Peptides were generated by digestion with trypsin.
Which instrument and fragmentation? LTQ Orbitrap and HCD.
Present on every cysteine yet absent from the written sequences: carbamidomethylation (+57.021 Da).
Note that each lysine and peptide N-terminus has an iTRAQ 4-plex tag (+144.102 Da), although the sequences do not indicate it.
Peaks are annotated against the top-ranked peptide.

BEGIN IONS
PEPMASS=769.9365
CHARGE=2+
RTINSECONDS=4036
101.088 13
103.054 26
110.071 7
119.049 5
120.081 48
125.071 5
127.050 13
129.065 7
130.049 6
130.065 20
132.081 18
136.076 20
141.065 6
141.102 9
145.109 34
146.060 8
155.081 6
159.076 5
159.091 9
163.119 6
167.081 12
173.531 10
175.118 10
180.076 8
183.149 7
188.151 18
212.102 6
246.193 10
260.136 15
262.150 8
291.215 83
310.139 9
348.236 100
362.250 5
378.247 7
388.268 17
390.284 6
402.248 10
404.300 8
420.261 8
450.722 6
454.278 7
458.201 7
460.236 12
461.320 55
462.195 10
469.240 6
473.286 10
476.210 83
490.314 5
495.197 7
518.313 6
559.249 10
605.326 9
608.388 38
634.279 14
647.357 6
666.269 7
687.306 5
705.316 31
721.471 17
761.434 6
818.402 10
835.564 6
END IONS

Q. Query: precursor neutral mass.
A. 1537.858 Da, i.e. (m/z − 1.00728) × 2.

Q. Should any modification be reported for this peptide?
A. Negative.

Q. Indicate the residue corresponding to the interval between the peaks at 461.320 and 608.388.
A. A gap of 147.068 fits phenylalanine (F), residue mass 147.068.

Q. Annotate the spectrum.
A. 120.08 -> imm(F), 129.07 -> GA internal, 141.07 -> TG-H2O internal, 145.11 -> tag ion, 159.08 -> TG internal, 260.14 -> b1, 291.22 -> y1, 348.24 -> y2, 458.20 -> b3-H2O, 461.32 -> y3, 476.21 -> b3, 559.25 -> b4-H2O, 608.39 -> y4, 634.28 -> b5, 687.31 -> b6-H2O, 705.32 -> b6, 721.47 -> y5, 818.40 -> b7

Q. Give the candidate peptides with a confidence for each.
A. DTDTGALLFIGK
Probability correct: 99%

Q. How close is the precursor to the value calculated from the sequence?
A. The m/z should be 769.9370 in theory, so the error is -0.7 ppm.